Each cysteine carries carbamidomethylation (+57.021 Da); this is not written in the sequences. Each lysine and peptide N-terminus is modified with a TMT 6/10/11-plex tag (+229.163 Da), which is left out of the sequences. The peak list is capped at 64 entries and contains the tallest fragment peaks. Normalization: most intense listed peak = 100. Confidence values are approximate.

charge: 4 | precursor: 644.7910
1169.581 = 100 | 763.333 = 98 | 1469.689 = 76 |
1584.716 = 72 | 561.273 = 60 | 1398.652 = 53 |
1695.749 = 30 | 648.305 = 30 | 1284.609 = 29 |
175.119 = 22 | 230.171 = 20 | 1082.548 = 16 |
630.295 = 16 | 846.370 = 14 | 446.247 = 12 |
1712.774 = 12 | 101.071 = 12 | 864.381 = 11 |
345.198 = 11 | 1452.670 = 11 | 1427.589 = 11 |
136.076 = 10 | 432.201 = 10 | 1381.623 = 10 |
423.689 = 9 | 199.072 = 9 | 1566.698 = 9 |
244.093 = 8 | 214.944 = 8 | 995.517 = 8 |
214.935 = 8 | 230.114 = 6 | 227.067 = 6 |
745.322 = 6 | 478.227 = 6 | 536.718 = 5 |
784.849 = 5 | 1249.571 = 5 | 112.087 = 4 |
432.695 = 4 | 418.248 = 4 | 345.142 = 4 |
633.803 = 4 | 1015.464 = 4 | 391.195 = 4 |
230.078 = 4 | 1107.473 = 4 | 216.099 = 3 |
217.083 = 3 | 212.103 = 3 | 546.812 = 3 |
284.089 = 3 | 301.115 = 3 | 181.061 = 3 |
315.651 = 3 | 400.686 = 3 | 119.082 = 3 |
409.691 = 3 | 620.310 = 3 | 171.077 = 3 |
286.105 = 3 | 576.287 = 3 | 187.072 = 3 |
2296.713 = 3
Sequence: DTDSDTQDANDSSCKSSER
Est. probability: 99%
PTMs: only the fixed ones | Theoretical neutral mass: 2575.1346 Da | Error: +0.1 ppm | Intensity explained: 88% | Backbone bonds with an ion: 17 of 18 | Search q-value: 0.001 | Taxon: Homo sapiens | Residues whose order the peaks leave open: S17-E18
Fragment annotation: 175.119 -> y1; 391.195 -> y3; 478.227 -> y4; 418.248 -> y5^2; 995.517 -> y6; 1082.548 -> y7; 1169.581 -> y8; 1284.609 -> y9; 1398.652 -> y10; 1469.689 -> y11; 1584.716 -> y12; 1712.774 -> y13; 345.198 -> b1; 446.247 -> b2; 561.273 -> b3; 648.305 -> b4; 763.333 -> b5; 864.381 -> b6; 1107.473 -> b8; 576.287 -> y8-H2O^2; 633.803 -> y9-H2O^2; 1381.623 -> y10-NH3; 1452.670 -> y11-NH3; 1566.698 -> y12-H2O; 1695.749 -> y13-NH3; 630.295 -> b4-H2O; 745.322 -> b5-H2O; 846.370 -> b6-H2O; 620.310 -> a4; 187.072 -> internal-DA; 199.072 -> internal-TD-H2O; 212.103 -> internal-TQ-H2O; 216.099 -> internal-QD-CO; 217.083 -> internal-TD; 230.078 -> internal-ND; 230.114 -> internal-TQ; 244.093 -> internal-QD; 301.115 -> internal-DAN; 345.142 -> internal-DTQ; 101.071 -> imm(Q); 112.087 -> imm(R-NH3); 230.171 -> cleaved tag

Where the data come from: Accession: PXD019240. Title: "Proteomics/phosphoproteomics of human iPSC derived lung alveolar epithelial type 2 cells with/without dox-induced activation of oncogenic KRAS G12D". The sample was obtained from Homo sapiens. Sample details: strain: iPSC line with NKX2-1 GFP and SFTPC tdTomato reporters; material: iPSC-derived alveolar epithelial type 2 cells; genotype: doxycycline-inducible KRAS G12D in AAVS1; extract: whole proteome; tmt mix: doxycycline vs vehicle. Protease used: trypsin. Instrument of acquisition: Q Exactive HF-X. Fragments with a clear isotope pattern were recalculated as singly charged ions.